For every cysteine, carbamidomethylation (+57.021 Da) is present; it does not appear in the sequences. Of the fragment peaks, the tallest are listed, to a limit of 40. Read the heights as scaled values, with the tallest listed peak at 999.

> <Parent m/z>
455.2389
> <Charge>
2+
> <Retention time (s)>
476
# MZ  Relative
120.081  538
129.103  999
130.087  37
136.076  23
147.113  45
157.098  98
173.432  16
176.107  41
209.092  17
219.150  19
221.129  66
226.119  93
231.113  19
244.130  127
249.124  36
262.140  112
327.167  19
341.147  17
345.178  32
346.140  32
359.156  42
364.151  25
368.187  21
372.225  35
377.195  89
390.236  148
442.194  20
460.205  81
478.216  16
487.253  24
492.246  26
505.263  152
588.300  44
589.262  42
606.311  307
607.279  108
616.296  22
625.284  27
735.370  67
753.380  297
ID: GVFTDKDK
Estimated confidence: 0.99
Modified residues: none; Monoisotopic mass: 908.4603 Da; Mass error: +3.2 ppm; Intensity explained: 88%; Bond coverage: 6 of 7; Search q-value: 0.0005; Neutral mass: 908.463 Da; Order not shown by the fragments: G1-V2
Assignments: F immonium 120.081, a2 129.103, y1-NH3 130.087, y1 147.113, b2 157.098, int. FT-CO 221.129, int. FT-H2O 231.113, y2-H2O 244.130, int. FT 249.124, y2 262.140, int. TDK-H2O 327.167, int. TDK 345.178, int. FTD-H2O 346.140, int. DKD 359.156, int. FTD 364.151, y6-H2O++ 368.187, y3-H2O 372.225, y6++ 377.195, y3 390.236, int. TDKD 460.205, y4-H2O 487.253, int. FTDK 492.246, y4 505.263, y5-H2O 588.300, y5 606.311, y6-H2O 735.370, y6 753.380

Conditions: Taxon: Arabidopsis thaliana. Proteolysis: trypsin. Instrument and fragmentation method: Q Exactive, HCD.